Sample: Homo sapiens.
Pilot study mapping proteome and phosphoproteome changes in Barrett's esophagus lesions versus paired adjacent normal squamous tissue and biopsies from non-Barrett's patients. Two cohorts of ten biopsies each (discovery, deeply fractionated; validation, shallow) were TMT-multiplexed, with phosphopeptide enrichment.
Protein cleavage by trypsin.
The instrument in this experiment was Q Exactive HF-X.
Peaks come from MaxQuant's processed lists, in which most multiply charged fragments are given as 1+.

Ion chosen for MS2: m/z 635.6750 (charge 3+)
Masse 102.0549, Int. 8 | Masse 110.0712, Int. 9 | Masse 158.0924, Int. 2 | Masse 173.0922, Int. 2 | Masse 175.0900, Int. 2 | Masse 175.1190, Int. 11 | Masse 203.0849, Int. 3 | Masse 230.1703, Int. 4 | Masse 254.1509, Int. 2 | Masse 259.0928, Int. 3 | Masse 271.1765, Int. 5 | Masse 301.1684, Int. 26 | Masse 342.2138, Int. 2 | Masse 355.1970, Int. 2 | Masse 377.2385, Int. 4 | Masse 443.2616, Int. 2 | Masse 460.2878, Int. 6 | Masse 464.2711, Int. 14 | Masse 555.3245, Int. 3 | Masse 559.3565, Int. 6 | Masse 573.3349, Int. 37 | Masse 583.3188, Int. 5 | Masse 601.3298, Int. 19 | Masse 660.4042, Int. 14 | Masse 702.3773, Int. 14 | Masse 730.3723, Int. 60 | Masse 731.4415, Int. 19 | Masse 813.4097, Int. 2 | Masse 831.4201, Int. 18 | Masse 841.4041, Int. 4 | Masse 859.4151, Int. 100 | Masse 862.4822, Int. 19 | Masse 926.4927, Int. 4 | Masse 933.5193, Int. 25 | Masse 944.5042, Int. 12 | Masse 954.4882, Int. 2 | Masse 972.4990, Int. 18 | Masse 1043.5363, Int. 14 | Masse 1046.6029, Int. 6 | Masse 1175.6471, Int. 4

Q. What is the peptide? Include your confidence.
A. (tmt)-FSHEEIAMATVTALR
Match probability: 99%
Next best: none found

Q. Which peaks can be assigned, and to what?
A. [(102.0549, "imm(E)"), (110.0712, "imm(H)"), (158.0924, "y1-NH3"), (173.0922, "internal-AT"), (175.0900, "internal-AM-CO"), (175.1190, "y1"), (203.0849, "internal-AM"), (230.1703, "whole tag"), (259.0928, "internal-EE"), (271.1765, "y2-NH3"), (301.1684, "b3(2+)"), (342.2138, "y3-NH3"), (377.2385, "b1"), (443.2616, "y4-NH3"), (460.2878, "y4"), (464.2711, "b2"), (559.3565, "y5"), (573.3349, "a3"), (583.3188, "b3-H2O"), (601.3298, "b3"), (660.4042, "y6"), (702.3773, "a4"), (730.3723, "b4"), (731.4415, "y7"), (831.4201, "a5"), (841.4041, "b5-H2O"), (859.4151, "b5"), (862.4822, "y8"), (933.5193, "y9"), (944.5042, "a6"), (954.4882, "b6-H2O"), (972.4990, "b6"), (1043.5363, "b7"), (1046.6029, "y10"), (1175.6471, "y11")]

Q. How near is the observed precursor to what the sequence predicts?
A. Theoretical m/z 635.6749; mass error +0.2 ppm.

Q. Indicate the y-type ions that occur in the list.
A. y1, y4, y5, y6, y7, y8, y9, y10 and y11.